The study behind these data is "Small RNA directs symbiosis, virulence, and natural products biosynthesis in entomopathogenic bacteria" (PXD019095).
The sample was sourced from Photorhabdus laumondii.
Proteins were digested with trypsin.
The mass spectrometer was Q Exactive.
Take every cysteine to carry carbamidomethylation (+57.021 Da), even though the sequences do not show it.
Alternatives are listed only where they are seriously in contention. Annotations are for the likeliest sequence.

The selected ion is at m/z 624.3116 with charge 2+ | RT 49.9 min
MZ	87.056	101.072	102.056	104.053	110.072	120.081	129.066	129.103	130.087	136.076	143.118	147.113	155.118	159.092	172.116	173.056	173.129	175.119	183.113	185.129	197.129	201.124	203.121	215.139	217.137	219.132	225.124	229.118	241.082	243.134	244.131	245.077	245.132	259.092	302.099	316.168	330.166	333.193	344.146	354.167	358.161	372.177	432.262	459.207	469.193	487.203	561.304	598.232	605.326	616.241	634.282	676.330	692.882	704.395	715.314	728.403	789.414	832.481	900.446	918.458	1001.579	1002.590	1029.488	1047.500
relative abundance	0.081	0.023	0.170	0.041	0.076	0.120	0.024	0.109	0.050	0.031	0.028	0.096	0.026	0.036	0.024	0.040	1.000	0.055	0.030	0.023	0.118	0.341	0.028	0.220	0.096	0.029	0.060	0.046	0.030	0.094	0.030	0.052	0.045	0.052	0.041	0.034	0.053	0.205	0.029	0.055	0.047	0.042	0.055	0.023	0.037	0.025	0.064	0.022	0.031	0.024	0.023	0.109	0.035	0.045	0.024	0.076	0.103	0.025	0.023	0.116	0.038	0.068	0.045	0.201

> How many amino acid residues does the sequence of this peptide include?
The peptide is 10 residues long.

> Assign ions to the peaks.
147.11 y1 +K, 333.19 y2 +W, 432.26 y3 +V, 561.30 y4 +E, 676.33 y5 +D, 789.41 y6 +L, 918.46 y7 +E, 1047.50 y8 +E, 201.12 b2 +SL, 330.17 b3 +E, 459.21 b4 +E, 129.10 y1-18, 130.09 y1-17, 316.17 y2-17, 900.45 y7-18, 1029.49 y8-18, 183.11 b2-18, 173.13 a2, 215.14 int. LE-28, 225.12 int. LE-18, 229.12 int. LD, 241.08 int. EE-18, 243.13 int. LE, 245.08 int. DE, 259.09 int. EE, 344.15 int. DEV, 354.17 int. LEE-18, 358.16 int. ELD, 372.18 int. LEE, 487.20 int. EELD, 102.06 Imm-E, 159.09 Imm-W

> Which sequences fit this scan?
SLEELDEVWK (confident)